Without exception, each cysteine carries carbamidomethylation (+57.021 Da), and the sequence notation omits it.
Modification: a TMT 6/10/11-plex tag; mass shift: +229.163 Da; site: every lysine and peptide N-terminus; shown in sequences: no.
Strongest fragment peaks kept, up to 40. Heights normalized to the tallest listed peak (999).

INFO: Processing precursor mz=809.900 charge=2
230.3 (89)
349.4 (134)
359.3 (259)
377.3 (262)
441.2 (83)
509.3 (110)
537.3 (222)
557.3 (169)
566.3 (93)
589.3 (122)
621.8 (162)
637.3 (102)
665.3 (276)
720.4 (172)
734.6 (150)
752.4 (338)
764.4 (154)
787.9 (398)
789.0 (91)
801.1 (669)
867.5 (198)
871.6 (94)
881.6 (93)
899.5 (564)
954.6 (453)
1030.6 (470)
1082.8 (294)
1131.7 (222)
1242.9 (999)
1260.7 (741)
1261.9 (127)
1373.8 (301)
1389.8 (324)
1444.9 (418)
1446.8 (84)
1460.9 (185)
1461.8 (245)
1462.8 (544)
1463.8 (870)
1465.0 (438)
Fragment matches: 349.4 is a(1), 359.3 is y(3), 377.3 is b(1), 509.3 is a(2), 537.3 is b(2), 589.3 is y(5), 621.8 is y(10)^2, 637.3 is a(3), 665.3 is b(3), 720.4 is y(6), 734.6 is b(4)-H2O, 752.4 is b(4), 801.1 is prec-H2O^2, 867.5 is y(7), 871.6 is a(5), 881.6 is b(5)-H2O, 899.5 is b(5), 954.6 is y(8), 1030.6 is b(6), 1082.8 is y(9), 1131.7 is b(7), 1242.9 is y(10), 1260.7 is b(8), 1373.8 is b(9), 1444.9 is b(10)
Putative peptide: FCQSFMTELAR, 0.99
Chemical formula: C68[13C]4H112N17[15N]O20S2
Monoisotopic mass: 1617.7846 Da
Neutral mass: 1617.785 Da

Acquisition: The sample under study is from Paratrimastix pyriformis. Sample details: material: cells; tmt channels: differential centrifugation subcellular fractions (LOPIT). Proteins were digested with trypsin. Mass spectrometer Orbitrap Fusion, fragmentation CID. Fragment tolerance: 0.5 m/z.